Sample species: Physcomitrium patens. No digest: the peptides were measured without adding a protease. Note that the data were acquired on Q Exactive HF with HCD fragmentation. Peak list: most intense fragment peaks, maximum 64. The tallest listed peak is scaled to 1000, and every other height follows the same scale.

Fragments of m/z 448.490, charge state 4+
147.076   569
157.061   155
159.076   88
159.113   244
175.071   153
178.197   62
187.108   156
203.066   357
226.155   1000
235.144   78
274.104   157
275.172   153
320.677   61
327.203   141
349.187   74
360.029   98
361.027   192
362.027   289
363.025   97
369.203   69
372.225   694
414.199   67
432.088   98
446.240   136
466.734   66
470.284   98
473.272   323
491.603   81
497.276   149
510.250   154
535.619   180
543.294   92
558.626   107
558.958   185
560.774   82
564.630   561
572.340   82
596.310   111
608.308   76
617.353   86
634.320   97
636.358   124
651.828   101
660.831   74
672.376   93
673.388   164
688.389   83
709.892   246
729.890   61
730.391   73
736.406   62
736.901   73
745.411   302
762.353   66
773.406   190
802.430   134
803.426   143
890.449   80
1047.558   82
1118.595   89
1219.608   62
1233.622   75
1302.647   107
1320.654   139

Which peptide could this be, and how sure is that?
VSDAFNRAKETVTPKQ [very high, 99%]

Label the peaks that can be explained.
- 147.076: y1
- 159.113: a2
- 175.071: int. SD-28
- 187.108: b2
- 203.066: int. SD
- 226.155: int. PK
- 274.104: int. SDA
- 275.172: y2
- 327.203: int. TPK
- 372.225: y3
- 470.284: int. NRAK
- 473.272: y4
- 497.276: y13^3
- 535.619: y14^3
- 564.630: y15^3
- 572.340: y5
- 636.358: y11^2
- 673.388: y6
- 709.892: y12^2
- 736.406: y13-18^2
- 736.901: y13-17^2
- 745.411: y13^2
- 802.430: y7
- 1219.608: b11
Likely also present: GPPPPPPPPPPPSN [z=3] - b4 349.187, y4 414.199, b5 446.240, b6 543.294, y6 608.308